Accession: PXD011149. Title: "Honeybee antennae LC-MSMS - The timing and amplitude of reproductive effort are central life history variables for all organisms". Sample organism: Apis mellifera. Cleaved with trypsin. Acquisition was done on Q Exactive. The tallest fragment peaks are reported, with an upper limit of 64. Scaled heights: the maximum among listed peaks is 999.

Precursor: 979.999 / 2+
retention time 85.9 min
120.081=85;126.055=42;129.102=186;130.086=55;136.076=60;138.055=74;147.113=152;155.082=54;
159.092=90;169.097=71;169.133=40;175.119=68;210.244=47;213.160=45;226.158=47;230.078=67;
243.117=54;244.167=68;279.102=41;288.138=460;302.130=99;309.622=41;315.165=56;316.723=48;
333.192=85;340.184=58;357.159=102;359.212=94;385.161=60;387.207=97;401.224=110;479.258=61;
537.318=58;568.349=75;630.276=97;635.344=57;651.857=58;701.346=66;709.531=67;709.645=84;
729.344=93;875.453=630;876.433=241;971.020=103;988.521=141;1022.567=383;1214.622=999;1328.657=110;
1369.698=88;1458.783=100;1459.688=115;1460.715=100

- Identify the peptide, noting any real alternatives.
  VGMVIMNPELPMQC[+57.0215]LVK
Probability: 99%
Not ruled out: none

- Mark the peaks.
  129.102 → a2
130.086 → y1-NH3
147.113 → y1
213.160 → int VI
288.138 → b3
340.184 → int PEL
357.159 → int PMQ
359.212 → a4
387.207 → b4
401.224 → int GMVI
630.276 → int PMQC[+57.0215]L
729.344 → int PMQC[+57.0215]LV
875.453 → y7
988.521 → y8
1214.622 → y10
1328.657 → y11
1459.688 → y12

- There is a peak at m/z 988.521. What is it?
  At m/z 988.521 the ion is y8, which denotes the last 8 residues (LPMQCLVK), charge 1+.

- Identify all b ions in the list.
  b3 and b4.

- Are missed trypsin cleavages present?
  There are none.